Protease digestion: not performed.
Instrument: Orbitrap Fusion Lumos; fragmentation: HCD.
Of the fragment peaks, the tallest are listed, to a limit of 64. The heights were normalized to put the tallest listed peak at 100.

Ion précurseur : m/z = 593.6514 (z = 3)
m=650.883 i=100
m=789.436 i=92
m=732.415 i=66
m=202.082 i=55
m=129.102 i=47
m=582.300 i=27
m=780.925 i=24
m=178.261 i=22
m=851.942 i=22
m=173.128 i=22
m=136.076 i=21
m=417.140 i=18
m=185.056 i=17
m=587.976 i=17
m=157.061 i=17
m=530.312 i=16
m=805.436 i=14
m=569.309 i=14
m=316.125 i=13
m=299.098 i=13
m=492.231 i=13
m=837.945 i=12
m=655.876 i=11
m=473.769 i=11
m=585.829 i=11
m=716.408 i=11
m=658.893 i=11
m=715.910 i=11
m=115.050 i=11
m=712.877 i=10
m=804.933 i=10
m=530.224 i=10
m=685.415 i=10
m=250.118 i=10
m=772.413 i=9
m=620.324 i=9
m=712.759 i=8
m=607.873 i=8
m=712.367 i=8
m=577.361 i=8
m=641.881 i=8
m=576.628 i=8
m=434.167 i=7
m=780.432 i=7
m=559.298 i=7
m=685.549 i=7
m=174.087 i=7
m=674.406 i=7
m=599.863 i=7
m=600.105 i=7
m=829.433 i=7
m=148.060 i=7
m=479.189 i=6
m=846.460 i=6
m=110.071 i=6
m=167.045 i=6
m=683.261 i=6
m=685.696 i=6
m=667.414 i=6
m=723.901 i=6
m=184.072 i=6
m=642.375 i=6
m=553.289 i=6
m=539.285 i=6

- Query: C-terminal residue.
  Glutamate, i.e. E.

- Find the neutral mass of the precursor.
  Taking the proton mass 1.00728 off the m/z and then multiplying by 3 gives 1777.932 Da.

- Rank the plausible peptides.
  1. SNNYLQIRGIKKTDE, probability 0.99

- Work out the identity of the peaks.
  148.060 y1, 492.231 y4, 620.324 y5, 473.769 y8++, 530.312 y9++, 650.883 y11++, 732.415 y12++, 789.436 y13++, 846.460 y14++, 202.082 b2, 316.125 b3, 479.189 b4, 772.413 y7-H2O, 585.829 y10-NH3++, 641.881 y11-H2O++, 642.375 y11-NH3++, 723.901 y12-NH3++, 780.432 y13-H2O++, 780.925 y13-NH3++, 837.945 y14-NH3++, 184.072 b2-H2O, 185.056 b2-NH3, 299.098 b3-NH3, 174.087 a2, 587.976 precursor-NH3+++, 136.076 immonium Y

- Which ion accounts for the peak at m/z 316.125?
  The ion b3 accounts for m/z 316.125: the first 3 residues (SNN), charge 1+.